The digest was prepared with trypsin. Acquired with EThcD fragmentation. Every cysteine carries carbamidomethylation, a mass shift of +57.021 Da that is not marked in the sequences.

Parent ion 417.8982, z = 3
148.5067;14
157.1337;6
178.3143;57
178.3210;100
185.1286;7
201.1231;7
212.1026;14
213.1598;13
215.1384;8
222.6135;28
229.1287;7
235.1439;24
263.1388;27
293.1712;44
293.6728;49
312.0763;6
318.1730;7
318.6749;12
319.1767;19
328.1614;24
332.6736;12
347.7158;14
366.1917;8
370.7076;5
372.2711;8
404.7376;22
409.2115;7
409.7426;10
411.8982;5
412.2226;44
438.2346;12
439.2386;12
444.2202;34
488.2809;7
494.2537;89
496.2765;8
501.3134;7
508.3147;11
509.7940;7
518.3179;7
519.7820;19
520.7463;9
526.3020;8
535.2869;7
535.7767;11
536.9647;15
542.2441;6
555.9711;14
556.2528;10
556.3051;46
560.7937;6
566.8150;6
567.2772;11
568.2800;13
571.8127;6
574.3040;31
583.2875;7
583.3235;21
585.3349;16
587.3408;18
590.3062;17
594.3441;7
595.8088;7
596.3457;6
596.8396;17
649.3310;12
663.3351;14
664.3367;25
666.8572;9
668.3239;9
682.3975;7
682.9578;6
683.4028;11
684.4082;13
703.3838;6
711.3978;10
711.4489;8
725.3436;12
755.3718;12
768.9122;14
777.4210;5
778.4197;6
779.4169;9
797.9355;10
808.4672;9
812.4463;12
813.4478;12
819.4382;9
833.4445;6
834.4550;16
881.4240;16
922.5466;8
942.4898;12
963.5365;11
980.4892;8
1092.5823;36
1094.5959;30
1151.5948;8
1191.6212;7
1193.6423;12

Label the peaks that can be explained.
444.2202 y_4; 222.6135 y_4 2+; 328.1614 y_6 2+ +PN; 542.2441 z_5; 881.4240 z_8 +ELP; 980.4892 z_9 +V; 347.7158 b_6 2+; 808.4672 b_7 +N; 404.7376 b_7 2+; 372.2711 c_3 +VRV; 501.3134 c_4 +E; 711.4489 c_6 +LP; 922.5466 c_8 +NP; 1094.5959 c_10 +DG; 411.8982 p-H2O 3+; 412.2226 p-NH3 3+

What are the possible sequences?
VRVELPNPDGR
Reliability: firm
Alternative assignments: -